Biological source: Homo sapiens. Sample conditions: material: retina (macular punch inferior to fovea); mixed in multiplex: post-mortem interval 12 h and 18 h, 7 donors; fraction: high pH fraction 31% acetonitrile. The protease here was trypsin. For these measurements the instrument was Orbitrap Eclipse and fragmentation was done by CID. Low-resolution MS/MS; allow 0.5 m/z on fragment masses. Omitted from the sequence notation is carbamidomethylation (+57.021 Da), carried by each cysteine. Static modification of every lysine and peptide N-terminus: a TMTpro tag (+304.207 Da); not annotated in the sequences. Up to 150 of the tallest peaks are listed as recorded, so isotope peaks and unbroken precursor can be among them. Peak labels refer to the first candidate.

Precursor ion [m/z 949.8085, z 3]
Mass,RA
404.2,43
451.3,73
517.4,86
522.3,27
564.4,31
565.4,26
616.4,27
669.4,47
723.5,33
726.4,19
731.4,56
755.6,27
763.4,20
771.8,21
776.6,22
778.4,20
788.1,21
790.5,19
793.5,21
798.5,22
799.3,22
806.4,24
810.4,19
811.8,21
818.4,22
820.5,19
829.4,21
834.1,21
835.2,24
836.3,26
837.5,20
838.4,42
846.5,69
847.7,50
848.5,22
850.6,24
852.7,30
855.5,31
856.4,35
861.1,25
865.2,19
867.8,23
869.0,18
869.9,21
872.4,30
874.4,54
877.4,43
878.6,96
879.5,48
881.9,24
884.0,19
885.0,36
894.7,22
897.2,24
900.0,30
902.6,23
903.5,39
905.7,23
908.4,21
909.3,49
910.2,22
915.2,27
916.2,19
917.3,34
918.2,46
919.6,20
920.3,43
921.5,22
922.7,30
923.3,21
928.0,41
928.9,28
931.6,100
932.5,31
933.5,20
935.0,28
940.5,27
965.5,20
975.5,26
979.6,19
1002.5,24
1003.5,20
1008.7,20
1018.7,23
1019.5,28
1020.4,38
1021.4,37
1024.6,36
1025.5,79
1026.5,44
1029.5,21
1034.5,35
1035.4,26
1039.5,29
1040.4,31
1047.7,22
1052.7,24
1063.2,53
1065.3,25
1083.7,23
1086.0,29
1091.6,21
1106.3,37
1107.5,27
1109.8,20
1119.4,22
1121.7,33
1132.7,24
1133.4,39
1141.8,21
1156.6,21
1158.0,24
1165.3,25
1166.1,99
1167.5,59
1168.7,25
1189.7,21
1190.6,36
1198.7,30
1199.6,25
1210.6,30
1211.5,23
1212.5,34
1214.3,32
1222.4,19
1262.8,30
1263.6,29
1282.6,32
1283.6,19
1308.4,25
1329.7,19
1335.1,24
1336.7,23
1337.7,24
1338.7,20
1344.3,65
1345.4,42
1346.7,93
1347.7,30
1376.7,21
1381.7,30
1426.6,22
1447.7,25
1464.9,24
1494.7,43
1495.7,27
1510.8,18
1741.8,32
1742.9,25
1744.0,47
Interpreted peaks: 451.3 y1 +K, 723.5 y5, 838.4 y6 +N[Deamidated], 975.5 y7 +H, 1190.6 y9 +TN, 1337.7 y10 +F, 669.4 y10++, 755.6 y12++ +GD, 935.0 y15++ +CQA, 1166.1 y19++, 404.2 b1 +V, 517.4 b2 +I, 979.6 b6, 1510.8 b11, 829.4 b12++ +F, 1063.2 b16++, 1091.6 b17++ +G
Suggested sequence: VIPSFMCQAGDFTNHN[Deamidated]GTGGK, probability 99%
Modifications: deamidation on N16; Chemical formula: C111[13C]14H193N29[15N]4O38S2; Calculated mass: 2846.3977 Da; Error: +2.1 ppm; Matched intensity: 15%; Cleavages seen: 11 of 20; Source protein: Peptidyl-prolyl cis-trans isomerase F, mitochondrial (PPIF, P30405); Species: Homo sapiens; Stretches of unproven order: P3-M6, C7-A9, G10-D11, T13-N14, T18-G20